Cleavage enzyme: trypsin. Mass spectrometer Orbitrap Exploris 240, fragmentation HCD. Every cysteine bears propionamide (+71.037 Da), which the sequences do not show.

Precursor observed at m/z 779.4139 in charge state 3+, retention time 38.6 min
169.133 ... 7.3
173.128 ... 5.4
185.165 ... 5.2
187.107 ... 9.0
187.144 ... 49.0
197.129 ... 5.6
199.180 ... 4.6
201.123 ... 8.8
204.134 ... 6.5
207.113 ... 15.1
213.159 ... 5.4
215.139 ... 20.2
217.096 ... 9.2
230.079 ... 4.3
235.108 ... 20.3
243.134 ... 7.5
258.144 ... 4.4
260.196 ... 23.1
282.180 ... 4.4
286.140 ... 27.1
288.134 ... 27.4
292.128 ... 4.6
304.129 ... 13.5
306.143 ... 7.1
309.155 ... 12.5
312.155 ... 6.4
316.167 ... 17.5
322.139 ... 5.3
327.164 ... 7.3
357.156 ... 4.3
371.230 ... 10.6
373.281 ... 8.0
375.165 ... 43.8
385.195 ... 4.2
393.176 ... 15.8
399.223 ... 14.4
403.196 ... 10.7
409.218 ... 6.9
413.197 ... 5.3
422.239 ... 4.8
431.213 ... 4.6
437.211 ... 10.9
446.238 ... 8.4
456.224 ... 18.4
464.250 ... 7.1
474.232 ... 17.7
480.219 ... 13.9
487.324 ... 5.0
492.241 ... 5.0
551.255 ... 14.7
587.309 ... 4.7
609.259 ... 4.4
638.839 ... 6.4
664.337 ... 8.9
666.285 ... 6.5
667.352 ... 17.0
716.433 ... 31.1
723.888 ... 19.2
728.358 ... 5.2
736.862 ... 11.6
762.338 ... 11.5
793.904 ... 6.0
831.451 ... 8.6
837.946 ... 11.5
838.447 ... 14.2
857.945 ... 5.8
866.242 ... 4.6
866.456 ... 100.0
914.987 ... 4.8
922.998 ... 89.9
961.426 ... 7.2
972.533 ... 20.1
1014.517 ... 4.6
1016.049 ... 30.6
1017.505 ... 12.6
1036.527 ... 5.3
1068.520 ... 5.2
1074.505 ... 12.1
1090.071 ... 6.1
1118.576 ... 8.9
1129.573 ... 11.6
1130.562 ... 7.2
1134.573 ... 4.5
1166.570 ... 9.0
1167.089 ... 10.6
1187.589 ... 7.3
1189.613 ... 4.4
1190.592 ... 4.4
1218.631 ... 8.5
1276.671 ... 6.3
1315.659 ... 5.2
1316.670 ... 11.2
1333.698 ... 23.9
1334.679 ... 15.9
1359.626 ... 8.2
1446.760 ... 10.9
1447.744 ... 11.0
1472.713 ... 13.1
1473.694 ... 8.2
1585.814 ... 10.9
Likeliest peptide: ASFSVLGDILGSAMRDTQNLLK
Estimated probability: 99%
Modified residues: none; Intensity explained: 63%; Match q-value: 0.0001; Neutral mass: 2335.220 Da
Fragment matches:
185.165 → int VL-CO
187.107 → int SV
187.144 → y3^2+
207.113 → int SF-CO
213.159 → int VL
217.096 → int SF-H2O
235.108 → int SF
258.144 → int LGS
260.196 → y2
286.140 → int LGD
288.134 → b3-H2O
304.129 → int SFS-H2O
306.143 → b3
322.139 → int SFS
371.230 → int ILGS
373.281 → y3
375.165 → b4-H2O
393.176 → b4
399.223 → int LGDI
464.250 → a5
474.232 → b5-H2O
487.324 → y4
492.241 → b5
587.309 → b6-H2O
638.839 → y11^2+
667.352 → y12^2+
716.433 → y6
723.888 → y13^2+
831.451 → y7
837.946 → y15^2+
838.447 → y15^2+ 13C
857.945 → y16-NH3^2+
866.456 → y16^2+
922.998 → y17^2+
972.533 → y18^2+
1016.049 → y19^2+
1129.573 → b12-H2O
1218.631 → b13
1276.671 → y11
1315.659 → y12-H2O
1316.670 → y12-NH3
1333.698 → y12
1446.760 → y13